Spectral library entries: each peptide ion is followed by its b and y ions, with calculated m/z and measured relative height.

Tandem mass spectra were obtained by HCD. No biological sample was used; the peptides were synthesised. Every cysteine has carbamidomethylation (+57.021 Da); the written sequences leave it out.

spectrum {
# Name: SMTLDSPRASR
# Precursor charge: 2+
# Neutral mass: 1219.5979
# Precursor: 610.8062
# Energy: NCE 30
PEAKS
175.119:8 y1
219.080:10 b2
293.675:2 y5++
320.127:7 b3
337.191:100 y6++
394.704:1 y7++
451.246:2 y8++
501.770:9 y9++
548.238:2 b5
567.290:1 y10++
586.342:2 y5
673.374:6 y6
788.401:1 y7
888.424:6 b8
901.485:2 y8
1046.494:5 b10
}

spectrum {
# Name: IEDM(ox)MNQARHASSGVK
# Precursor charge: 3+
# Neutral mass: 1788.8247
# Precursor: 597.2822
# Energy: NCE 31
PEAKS
147.113:8 y1
243.134:22 b2
246.181:1 y2
303.203:1 y3
358.161:5 b3
390.235:3 y4
421.236:2 y8++
456.754:1 y9++
477.267:4 y5
505.196:1 b4
520.783:4 y10++
548.304:2 y6
553.242:1 b9++
577.805:13 y11++
621.771:1 b10++
643.325:18 y12++
685.363:9 y7
716.843:17 y13++
772.833:4 b14++
774.356:100 y14++
822.367:3 b15++
838.878:75 y15++
}

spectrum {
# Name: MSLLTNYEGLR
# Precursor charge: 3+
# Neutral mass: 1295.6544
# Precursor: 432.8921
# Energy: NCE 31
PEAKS
144.605:1 y2++
175.119:25 y1
219.080:5 b2
288.203:4 y2
319.169:3 y5++
332.164:5 b3
345.224:100 y3
474.267:62 y4
637.330:22 y5
660.339:1 b6
751.373:3 y6
852.421:2 y7
965.505:1 y8
}

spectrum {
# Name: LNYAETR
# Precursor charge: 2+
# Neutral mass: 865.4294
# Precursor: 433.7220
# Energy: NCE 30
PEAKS
175.119:9 y1
228.134:36 b2
276.167:32 y2
320.158:2 y5++
391.198:3 b3
405.209:32 y3
476.246:49 y4
639.310:100 y5
753.353:51 y6
}

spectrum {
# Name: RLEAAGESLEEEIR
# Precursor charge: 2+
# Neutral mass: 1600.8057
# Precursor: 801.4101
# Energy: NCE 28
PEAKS
175.119:32 y1
288.203:100 y2
399.235:22 b3
417.246:19 y3
541.309:4 b5
546.288:28 y4
593.291:5 b11++
657.812:6 b12++
727.373:31 b7
814.405:6 b8
875.447:21 y7
927.489:6 b9
1056.532:35 b10
1061.511:6 y9
1132.548:4 y10
1185.575:29 b11
1203.585:20 y11
1314.617:94 b12
1427.701:19 b13
1445.712:16 y13
}

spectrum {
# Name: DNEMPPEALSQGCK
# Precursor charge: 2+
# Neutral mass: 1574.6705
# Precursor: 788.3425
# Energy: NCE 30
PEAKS
147.113:21 y1
230.077:37 b2
307.143:3 y2
359.120:74 b3
364.165:4 y3
490.160:5 b4
492.223:3 y4
495.240:13 y9++
543.766:100 y10++
579.255:10 y5
609.286:5 y11++
692.340:9 y6
763.377:7 y7
892.419:5 y8
989.472:16 y9
1086.525:93 y10
1217.565:7 y11
}

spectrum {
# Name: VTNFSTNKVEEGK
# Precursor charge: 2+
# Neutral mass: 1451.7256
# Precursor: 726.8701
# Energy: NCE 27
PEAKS
147.113:11 y1
201.123:24 b2
204.134:56 y2
315.166:35 b3
333.177:26 y3
462.219:31 y4
496.256:4 y9++
496.264:4 b9++
549.267:4 b5
561.288:17 y5
569.791:24 y10++
626.812:100 y11++
677.336:97 y12++
689.383:7 y6
803.426:18 y7
904.473:28 y8
991.505:89 y9
991.521:89 b9
1120.563:22 b10
1138.574:31 y10
1249.606:29 b11
1252.617:37 y11
}

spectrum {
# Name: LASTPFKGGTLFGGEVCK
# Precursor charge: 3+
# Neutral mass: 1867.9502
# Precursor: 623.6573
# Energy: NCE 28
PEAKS
147.113:5 y1
185.128:47 b2
268.131:1 y4++
272.160:8 b3
307.143:19 y2
325.152:1 y6++
373.216:12 b7++
398.687:19 y7++
406.212:9 y3
430.237:1 b9++
455.229:2 y8++
480.761:1 b10++
535.254:3 y4
537.303:1 b11++
592.276:18 y5
617.329:3 b6
626.821:12 y12++
649.297:80 y6
700.356:8 y13++
745.424:1 b7
748.882:100 y14++
781.914:1 b16++
796.366:59 y7
799.406:19 y15++
802.446:3 b8
842.922:85 y16++
859.467:1 b9
878.440:36 y17++
909.450:7 y8
960.515:19 b10
1010.498:1 y9
1067.519:4 y10
1073.599:12 b11
1124.541:16 y11
1252.635:4 y12
1399.704:1 y13
1496.757:1 y14
}

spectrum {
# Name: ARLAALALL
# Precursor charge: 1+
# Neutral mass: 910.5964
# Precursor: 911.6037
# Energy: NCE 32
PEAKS
228.146:50 b2
245.186:14 y2
412.267:21 b4
483.304:38 b5
596.388:48 b6
667.425:68 b7
780.509:100 b8
840.567:7 y8
}

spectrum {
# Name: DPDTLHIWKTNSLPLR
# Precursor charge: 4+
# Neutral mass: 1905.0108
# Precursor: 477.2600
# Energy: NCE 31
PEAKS
175.119:20 y1
193.132:12 y3++
213.087:7 b2
288.203:5 y2
328.114:2 b3
340.156:2 b6++
385.256:100 y3
429.162:1 b4
455.598:11 y11+++
464.782:6 y8++
493.293:4 y12+++
498.340:6 y4
526.975:4 y13+++
557.822:11 y9++
565.318:27 y14+++
585.372:10 y5
597.669:11 y15+++
604.309:2 b10++
614.364:9 y10++
682.893:7 y11++
699.415:7 y6
739.436:2 y12++
800.462:9 y7
847.473:2 y14++
928.557:3 y8
1114.637:1 y9
}

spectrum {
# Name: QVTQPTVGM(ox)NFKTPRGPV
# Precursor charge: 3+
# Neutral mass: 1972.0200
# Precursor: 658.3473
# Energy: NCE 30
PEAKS
215.139:3 y2
228.134:13 b2
272.160:1 y3
329.182:8 b3
451.266:1 y8++
457.241:2 b4
508.288:1 y9++
525.314:13 y5
581.805:1 y10++
610.316:12 y11++
626.362:11 y6
659.850:8 y12++
710.374:6 y13++
754.457:7 y7
758.901:100 y14++
822.930:2 y15++
851.441:1 b15++
873.454:22 y16++
901.525:2 y8
922.988:1 y17++
928.478:1 b17++
1015.568:2 y9
1219.625:3 y11
1516.794:2 y14
}

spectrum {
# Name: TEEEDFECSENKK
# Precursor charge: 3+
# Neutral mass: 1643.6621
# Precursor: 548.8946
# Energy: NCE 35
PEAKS
147.113:23 y1
231.098:100 b2
275.208:13 y2
360.140:9 b3
383.182:11 y6++
389.251:21 y3
447.703:9 y7++
489.183:2 b4
518.293:12 y4
521.237:38 y8++
578.751:37 y9++
604.210:12 b5
605.325:46 y5
643.272:36 y10++
707.793:53 y11++
751.278:4 b6
765.356:74 y6
772.315:17 y12++
894.399:47 y7
1041.467:19 y8
1156.494:23 y9
1285.536:4 y10
}

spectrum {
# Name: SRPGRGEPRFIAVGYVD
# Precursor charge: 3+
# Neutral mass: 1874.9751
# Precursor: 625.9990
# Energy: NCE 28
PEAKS
134.045:20 y1
233.113:33 y2
244.140:6 b2
277.662:6 b5++
370.694:60 b7++
497.270:7 b9++
627.347:8 b11++
662.865:9 b12++
712.399:11 b13++
740.910:30 b14++
816.928:27 y15++
822.442:100 b15++
871.976:11 b16++
1136.610:18 y10
}

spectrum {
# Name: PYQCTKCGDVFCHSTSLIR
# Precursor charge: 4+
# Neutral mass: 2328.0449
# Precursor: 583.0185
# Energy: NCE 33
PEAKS
175.119:82 y1
261.123:39 b2
288.203:46 y2
389.182:21 b3
407.233:45 y7++
487.248:28 y8++
560.782:50 y9++
589.367:31 y5
610.316:62 y10++
647.631:27 y16+++
676.399:100 y6
690.317:39 y17+++
696.340:41 y12++
744.671:63 y18+++
776.356:49 y13++
813.458:54 y7
840.403:28 y14++
970.942:21 y16++
973.488:27 y8
}